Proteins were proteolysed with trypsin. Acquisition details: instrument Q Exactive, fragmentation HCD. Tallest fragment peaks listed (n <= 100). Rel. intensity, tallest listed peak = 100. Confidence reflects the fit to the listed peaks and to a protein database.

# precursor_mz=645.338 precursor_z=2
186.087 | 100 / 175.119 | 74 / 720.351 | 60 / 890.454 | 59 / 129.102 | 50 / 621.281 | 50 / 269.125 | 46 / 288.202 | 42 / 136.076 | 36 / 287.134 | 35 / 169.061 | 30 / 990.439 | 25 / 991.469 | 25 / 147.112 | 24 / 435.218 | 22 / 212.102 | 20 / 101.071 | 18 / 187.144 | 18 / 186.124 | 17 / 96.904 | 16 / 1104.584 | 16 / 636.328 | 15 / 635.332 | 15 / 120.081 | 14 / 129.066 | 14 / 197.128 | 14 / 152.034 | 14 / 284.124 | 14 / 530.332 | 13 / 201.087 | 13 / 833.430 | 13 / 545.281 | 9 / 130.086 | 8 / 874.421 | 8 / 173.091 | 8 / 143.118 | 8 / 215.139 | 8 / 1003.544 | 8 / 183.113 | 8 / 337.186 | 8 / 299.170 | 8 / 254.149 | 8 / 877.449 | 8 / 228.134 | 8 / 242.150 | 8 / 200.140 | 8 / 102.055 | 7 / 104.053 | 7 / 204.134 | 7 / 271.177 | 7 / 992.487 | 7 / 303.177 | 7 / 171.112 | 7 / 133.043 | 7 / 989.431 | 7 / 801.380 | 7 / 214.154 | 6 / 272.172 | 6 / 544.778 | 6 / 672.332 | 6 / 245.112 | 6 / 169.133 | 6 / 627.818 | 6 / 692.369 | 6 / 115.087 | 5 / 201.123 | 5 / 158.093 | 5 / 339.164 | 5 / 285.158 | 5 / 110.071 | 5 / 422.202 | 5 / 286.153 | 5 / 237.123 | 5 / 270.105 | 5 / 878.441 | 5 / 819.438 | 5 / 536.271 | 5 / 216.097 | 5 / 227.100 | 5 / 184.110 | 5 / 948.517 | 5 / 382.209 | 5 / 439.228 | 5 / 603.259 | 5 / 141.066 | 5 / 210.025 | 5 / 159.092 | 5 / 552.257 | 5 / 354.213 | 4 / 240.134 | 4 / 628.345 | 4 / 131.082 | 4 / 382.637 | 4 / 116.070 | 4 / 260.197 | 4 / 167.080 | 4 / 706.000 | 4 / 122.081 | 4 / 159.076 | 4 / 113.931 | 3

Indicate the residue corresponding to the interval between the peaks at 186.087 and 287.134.
Gap: 101.047 | Match: threonine (T) | Residue mass: 101.048

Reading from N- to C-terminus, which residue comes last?
Lysine, K.

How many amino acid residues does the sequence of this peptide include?
Residue count: 14.

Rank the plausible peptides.
GQTLGIVGESGSGK
Probability: 0.90
Close rivals: GQTLGLVGESGSGK (confidence 0.10)

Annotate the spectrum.
101.071: imm Q | 102.055: imm E | 129.102: y1-H2O | 130.086: y1-NH3 | 147.112: y1 | 158.093: a2 | 169.061: b2-NH3 | 186.087: b2 | 186.124: y2-H2O | 204.134: y2 | 269.125: b3-H2O | 270.105: b3-NH3 | 287.134: b3 | 382.209: b4-H2O | 435.218: y5 | 439.228: b5-H2O | 621.281: y7 | 636.328: prec-H2O^2 | 720.351: y8 | 833.430: y9 | 890.454: y10 | 1003.544: y11 | 1104.584: y12

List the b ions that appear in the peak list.
b2 and b3.